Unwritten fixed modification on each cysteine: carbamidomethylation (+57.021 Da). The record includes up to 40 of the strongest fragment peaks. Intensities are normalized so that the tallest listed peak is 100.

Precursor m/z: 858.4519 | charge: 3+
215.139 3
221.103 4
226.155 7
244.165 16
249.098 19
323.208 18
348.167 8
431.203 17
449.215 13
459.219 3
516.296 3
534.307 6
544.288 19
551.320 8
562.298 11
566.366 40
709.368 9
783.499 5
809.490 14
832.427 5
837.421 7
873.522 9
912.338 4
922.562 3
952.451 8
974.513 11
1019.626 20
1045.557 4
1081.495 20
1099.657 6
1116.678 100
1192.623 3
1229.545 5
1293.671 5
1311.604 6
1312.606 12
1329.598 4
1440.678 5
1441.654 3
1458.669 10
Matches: {"[-17.0265]-QHVTIFQDEFTQPPIGSVPPKPK": "99%"}
Chemical formula: C120H181N29O34
Monoisotopic mass: 2572.3326 Da
Matched intensity: 80%
Bonds covered: 13 of 22
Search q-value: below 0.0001
Taxon: Sordaria macrospora
Measured neutral mass: 2572.334 Da
Order not shown by the fragments: Q1-H2, F10-Q12, P14-I15, G16-V18, P19-K21, P22-K23
Ions assigned: 244.165 = y2, 566.366 = y5, 809.490 = y8, 1019.626 = y10, 1116.678 = y11, 249.098 = b2, 348.167 = b3, 449.215 = b4, 562.298 = b5, 709.368 = b6, 837.421 = b7, 952.451 = b8, 1081.495 = b9, 226.155 = y2-H2O, 1099.657 = y11-NH3, 431.203 = b4-H2O, 544.288 = b5-H2O, 1311.604 = b11-H2O, 221.103 = a2, 534.307 = a5, 215.139 = internal TI, 323.208 = internal PPK, 551.320 = internal PPIGSV

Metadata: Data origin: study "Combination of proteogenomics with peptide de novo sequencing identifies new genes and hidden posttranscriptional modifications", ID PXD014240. The sample material stems from Sordaria macrospora. Sample conditions: strain: R19027 (wild type); genotype: wild type; genome: PRJNA391581; material: mycelium; time: 7 days; medium: BMM liquid medium; method: trypsin digestion, pH 8. The digest was prepared with trypsin.